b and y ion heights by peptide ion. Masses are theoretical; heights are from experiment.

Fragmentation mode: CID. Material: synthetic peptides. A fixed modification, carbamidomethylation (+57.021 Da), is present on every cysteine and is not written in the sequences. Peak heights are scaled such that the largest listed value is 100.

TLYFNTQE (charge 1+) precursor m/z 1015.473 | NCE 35
377.167 11 y(3)+
378.202 12 b(3)+
491.210 37 y(4)+
525.271 12 b(4)+
638.278 57 y(5)+
639.314 37 b(5)+
740.361 55 b(6)+
801.341 100 y(6)+
868.420 70 b(7)+
914.425 2 y(7)+

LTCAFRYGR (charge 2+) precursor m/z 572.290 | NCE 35
175.119 23 y(1)+
215.139 28 b(2)+
232.140 15 y(2)+
276.156 13 y(4)++
349.690 4 y(5)++
375.170 16 b(3)+
385.209 20 y(6)++
395.204 59 y(3)+
446.207 18 b(4)+
456.723 66 b(7)++
465.224 66 y(7)++
485.234 11 b(8)++
515.748 95 y(8)++
551.305 91 y(4)+
593.275 10 b(5)+
698.373 29 y(5)+
749.376 43 b(6)+
769.410 27 y(6)+
912.440 100 b(7)+
929.441 18 y(7)+
969.461 47 b(8)+
1030.489 3 y(8)+

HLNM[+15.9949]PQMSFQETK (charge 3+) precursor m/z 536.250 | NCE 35
248.160 8 y(2)+
251.150 2 b(2)+
253.134 1 y(4)++
256.618 5 b(4)++
305.144 5 b(5)++
326.669 4 y(5)++
365.193 3 b(3)+
369.174 100 b(6)++
370.185 11 y(6)++
377.203 6 y(3)+
434.694 56 b(7)++
435.705 21 y(7)++
478.210 25 b(8)++
499.734 5 y(8)++
505.262 18 y(4)+
512.229 65 b(4)+
548.261 25 y(9)++
551.744 4 b(9)++
609.281 3 b(5)+
615.773 6 b(10)++
621.778 4 y(10)++
652.330 25 y(5)+
678.800 4 y(11)++
680.295 17 b(11)++
730.818 14 b(12)++
737.340 24 b(6)+
739.362 91 y(6)+
868.380 8 b(7)+
870.403 74 y(7)+
955.412 2 b(8)+
998.461 2 y(8)+
1095.514 1 y(9)+

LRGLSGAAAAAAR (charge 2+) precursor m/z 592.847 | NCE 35
175.119 8 y(1)+
246.156 1 y(2)+
270.192 16 b(2)+
317.193 4 y(3)+
327.214 3 b(3)+
363.716 3 b(8)++
388.230 6 y(4)+
399.235 8 b(9)++
434.754 9 b(10)++
440.298 3 b(4)+
459.267 9 y(5)+
470.272 3 b(11)++
527.330 16 b(5)+
530.305 14 y(6)+
536.305 6 y(12)++
584.352 42 b(6)+
601.342 7 y(7)+
655.389 5 b(7)+
658.363 28 y(8)+
726.426 12 b(8)+
745.395 46 y(9)+
797.463 17 b(9)+
858.479 11 y(10)+
868.500 21 b(10)+
915.501 100 y(11)+
939.537 22 b(11)+
1010.574 33 b(12)+

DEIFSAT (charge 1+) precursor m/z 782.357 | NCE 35
245.077 3 b(2)+
358.161 13 b(3)+
425.203 14 y(4)+
505.229 21 b(4)+
538.287 6 y(5)+
592.261 23 b(5)+
663.298 100 b(6)+

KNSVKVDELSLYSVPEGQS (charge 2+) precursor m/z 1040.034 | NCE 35
517.225 85 y(5)+
557.341 3 b(5)+
607.343 1 b(11)++
616.294 7 y(6)+
656.409 3 b(6)+
703.326 5 y(7)+
732.391 3 b(13)++
771.436 11 b(7)+
781.925 5 b(14)++
825.915 2 y(15)++
866.389 11 y(8)+
875.449 3 y(16)++
894.973 7 b(16)++
900.479 5 b(8)+
923.483 4 b(17)++
975.986 8 y(18)++
979.473 6 y(9)+
987.513 43 b(18)++
1013.563 18 b(9)+
1066.505 2 y(10)+
1100.595 8 b(10)+
1179.589 2 y(11)+
1213.679 16 b(11)+
1308.632 2 y(12)+
1376.742 26 b(12)+
1423.659 1 y(13)+
1463.774 10 b(13)+
1522.727 2 y(14)+
1562.842 100 b(14)+
1650.822 2 y(15)+
1836.923 2 y(17)+

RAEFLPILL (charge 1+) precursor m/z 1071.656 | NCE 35
357.188 19 b(3)+
358.270 3 y(3)+
455.323 16 y(4)+
504.257 22 b(4)+
568.407 2 y(5)+
617.341 32 b(5)+
714.393 5 b(6)+
827.477 27 b(7)+
844.518 2 y(7)+
915.555 2 y(8)+
940.561 100 b(8)+

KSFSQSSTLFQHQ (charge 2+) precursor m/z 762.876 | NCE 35
284.135 19 y(2)+
363.203 2 b(3)+
376.682 2 b(7)++
387.201 2 y(6)++
412.194 6 y(3)+
430.717 2 y(7)++
450.235 2 b(4)+
474.233 2 y(8)++
483.748 4 b(9)++
538.262 3 y(9)++
557.282 2 b(10)++
559.262 21 y(4)+
578.293 6 b(5)+
581.778 7 y(10)++
621.312 3 b(11)++
655.312 7 y(11)++
665.325 8 b(6)+
672.346 19 y(5)+
689.841 100 b(12)++
698.828 38 y(12)++
752.357 3 b(7)+
773.394 5 y(6)+
853.405 10 b(8)+
860.426 9 y(7)+
947.458 19 y(8)+
966.489 28 b(9)+
1075.517 3 y(9)+
1113.557 17 b(10)+
1162.549 11 y(10)+
1241.616 50 b(11)+
1309.617 7 y(11)+
1378.675 17 b(12)+
1396.649 17 y(12)+